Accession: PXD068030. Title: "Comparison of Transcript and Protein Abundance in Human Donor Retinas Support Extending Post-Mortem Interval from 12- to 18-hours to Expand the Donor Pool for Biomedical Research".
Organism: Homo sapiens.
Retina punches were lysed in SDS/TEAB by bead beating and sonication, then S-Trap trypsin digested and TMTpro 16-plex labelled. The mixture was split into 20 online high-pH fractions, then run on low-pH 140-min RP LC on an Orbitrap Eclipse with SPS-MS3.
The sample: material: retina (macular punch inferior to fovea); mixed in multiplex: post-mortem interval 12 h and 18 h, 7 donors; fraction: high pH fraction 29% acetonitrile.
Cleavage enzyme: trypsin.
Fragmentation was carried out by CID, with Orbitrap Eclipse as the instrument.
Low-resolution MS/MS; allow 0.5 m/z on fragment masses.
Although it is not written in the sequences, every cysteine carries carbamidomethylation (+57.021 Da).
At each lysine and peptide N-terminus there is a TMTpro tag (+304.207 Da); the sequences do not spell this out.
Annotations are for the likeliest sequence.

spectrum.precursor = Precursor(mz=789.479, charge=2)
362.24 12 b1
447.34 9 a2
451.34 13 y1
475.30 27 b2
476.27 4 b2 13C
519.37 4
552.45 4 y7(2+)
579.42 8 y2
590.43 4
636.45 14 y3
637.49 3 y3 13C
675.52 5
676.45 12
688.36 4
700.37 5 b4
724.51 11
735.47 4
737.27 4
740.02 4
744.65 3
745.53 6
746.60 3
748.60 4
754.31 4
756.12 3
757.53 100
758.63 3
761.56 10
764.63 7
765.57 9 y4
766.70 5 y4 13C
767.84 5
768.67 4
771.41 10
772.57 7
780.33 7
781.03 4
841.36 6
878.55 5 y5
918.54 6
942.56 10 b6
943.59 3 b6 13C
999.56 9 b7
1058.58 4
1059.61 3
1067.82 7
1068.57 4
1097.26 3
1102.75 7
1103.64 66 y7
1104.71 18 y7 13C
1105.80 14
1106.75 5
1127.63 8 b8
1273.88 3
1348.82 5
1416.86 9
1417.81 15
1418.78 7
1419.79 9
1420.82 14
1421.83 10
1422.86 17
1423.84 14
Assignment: GIPQLEGQK
Estimated probability: 99%
Lower-ranked matches: n/a
PTMs: only the fixed ones | Explained intensity: 37% | Backbone bonds with an ion: 7 of 8 | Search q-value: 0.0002 | Protein match: E3 ubiquitin-protein ligase UBR1 (UBR1, Q8IWV7) | Species: Homo sapiens